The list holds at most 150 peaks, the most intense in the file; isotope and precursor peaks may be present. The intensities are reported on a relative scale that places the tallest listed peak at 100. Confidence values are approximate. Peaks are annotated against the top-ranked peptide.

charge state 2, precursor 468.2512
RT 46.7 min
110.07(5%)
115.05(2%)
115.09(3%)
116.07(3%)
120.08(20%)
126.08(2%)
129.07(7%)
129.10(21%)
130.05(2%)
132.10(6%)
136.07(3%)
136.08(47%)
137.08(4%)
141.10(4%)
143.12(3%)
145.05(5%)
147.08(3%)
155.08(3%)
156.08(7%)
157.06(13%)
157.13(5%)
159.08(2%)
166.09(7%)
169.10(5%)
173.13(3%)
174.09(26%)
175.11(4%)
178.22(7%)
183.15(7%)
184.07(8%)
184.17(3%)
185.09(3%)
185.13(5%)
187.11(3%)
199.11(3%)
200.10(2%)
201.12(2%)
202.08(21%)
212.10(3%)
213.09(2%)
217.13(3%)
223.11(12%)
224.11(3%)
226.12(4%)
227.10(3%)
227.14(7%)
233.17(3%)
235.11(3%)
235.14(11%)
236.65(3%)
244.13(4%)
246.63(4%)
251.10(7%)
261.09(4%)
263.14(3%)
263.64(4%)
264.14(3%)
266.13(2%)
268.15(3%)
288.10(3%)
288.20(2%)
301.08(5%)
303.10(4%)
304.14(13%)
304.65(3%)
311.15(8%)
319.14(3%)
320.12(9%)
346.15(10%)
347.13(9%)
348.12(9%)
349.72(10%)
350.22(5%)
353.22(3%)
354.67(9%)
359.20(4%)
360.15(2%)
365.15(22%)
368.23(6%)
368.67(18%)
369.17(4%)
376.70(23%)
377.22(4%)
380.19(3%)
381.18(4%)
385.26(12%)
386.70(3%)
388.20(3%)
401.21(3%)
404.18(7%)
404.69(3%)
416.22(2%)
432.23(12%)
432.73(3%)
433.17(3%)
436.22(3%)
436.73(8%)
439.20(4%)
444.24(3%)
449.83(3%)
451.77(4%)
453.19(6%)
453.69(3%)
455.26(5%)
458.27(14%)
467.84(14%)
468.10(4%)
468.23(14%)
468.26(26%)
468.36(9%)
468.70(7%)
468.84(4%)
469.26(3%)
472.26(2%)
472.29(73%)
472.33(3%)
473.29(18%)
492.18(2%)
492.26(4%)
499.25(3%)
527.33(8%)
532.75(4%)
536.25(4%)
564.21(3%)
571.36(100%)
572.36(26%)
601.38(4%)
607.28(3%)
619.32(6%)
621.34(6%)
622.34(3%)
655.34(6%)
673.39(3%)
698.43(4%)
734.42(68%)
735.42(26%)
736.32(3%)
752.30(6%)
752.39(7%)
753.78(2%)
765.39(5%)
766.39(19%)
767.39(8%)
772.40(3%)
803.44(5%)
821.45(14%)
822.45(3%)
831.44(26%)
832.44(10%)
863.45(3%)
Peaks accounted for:
y1 +I	132.10
y2 +R	288.20
y3 +P	385.26
y4 +S	472.29
y4++	236.65
y5 +V	571.36
y6 +Y	734.42
y7 +S	821.45
b2 +NS	202.08
b3 +Y	365.15
y3-NH3	368.23
y4-NH3	455.26
y6-NH3++	359.20
y7-H2O	803.44
b2-H2O	184.07
b3-H2O	347.13
b3-NH3	348.12
a2	174.09
internal VS-H2O	169.10
internal SP	185.09
internal VS	187.11
internal SY-CO	223.11
internal YV-CO	235.14
internal SY	251.10
internal YV	263.14
Y immonium	136.08
Y immonium isotope	137.08
internal SY-CO isotope	224.11
y4 isotope	473.29
y5 isotope	572.36
y6 isotope	735.42
y7 isotope	822.45
Top candidate: NSYVSPRI
Assignment confidence: secure, 99%
Mods: none | Calculated monoisotopic mass: 934.4872 Da | Mass error: +0.7 ppm | Matched intensity: 45% | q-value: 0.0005 | Protein: E3 ubiquitin-protein ligase MARCHF7 (MARCHF7, Q9H992) | Residues: 313-320 | Species: Homo sapiens | Precursor neutral mass: 934.488 Da

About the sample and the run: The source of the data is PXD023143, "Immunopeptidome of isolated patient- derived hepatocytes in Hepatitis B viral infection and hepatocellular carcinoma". The analysed material came from Homo sapiens. These are peptides measured without any protease digest. Precursors were fragmented using HCD; instrument: Orbitrap Fusion Lumos.